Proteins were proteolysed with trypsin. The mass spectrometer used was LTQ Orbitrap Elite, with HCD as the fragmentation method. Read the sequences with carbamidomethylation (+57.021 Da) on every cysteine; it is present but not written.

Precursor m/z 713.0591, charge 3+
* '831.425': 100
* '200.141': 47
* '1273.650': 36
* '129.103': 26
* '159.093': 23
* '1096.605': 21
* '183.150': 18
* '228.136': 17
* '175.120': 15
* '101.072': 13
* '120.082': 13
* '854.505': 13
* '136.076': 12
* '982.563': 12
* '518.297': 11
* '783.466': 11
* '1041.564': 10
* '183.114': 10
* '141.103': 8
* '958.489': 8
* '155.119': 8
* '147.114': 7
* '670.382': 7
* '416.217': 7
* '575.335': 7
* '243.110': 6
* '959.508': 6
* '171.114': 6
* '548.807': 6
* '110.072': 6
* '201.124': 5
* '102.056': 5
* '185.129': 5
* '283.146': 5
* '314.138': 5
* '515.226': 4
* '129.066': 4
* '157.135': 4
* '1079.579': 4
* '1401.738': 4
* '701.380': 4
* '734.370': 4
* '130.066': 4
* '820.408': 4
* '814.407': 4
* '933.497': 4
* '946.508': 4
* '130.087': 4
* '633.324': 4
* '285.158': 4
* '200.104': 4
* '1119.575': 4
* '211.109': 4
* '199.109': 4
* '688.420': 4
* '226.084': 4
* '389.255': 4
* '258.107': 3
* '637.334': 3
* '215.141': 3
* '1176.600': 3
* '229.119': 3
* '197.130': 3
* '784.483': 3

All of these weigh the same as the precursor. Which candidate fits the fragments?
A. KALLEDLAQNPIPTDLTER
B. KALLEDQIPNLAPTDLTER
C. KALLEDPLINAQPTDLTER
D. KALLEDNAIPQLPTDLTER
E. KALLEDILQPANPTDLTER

A, sequence KALLEDLAQNPIPTDLTER. Looking at matched b and y ions, we get 14 for A, 8 for B, 8 for C, 8 for D and 9 for E.

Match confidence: 99%
Ions assigned: 175.12: y(1) | 518.30: y(4) | 633.32: y(5) | 734.37: y(6) | 831.43: y(7) | 416.22: y(7)++ | 1041.56: y(9) | 200.14: b(2) | 670.38: b(6) | 783.47: b(7) | 854.51: b(8) | 982.56: b(9) | 1096.61: b(10) | 548.81: b(10)++ | 183.11: b(2)-NH3 | 1079.58: b(10)-NH3 | 157.14: int(AL-CO) | 171.11: int(PT-CO) | 185.13: int(AL) | 197.13: int(LT-H2O) | 199.11: int(PT) | 200.10: int(AQ) | 201.12: int(DL-CO) | 215.14: int(LT) | 229.12: int(DL) | 243.11: int(QN) | 314.14: int(PTD) | 101.07: Imm-Q | 102.06: Imm-E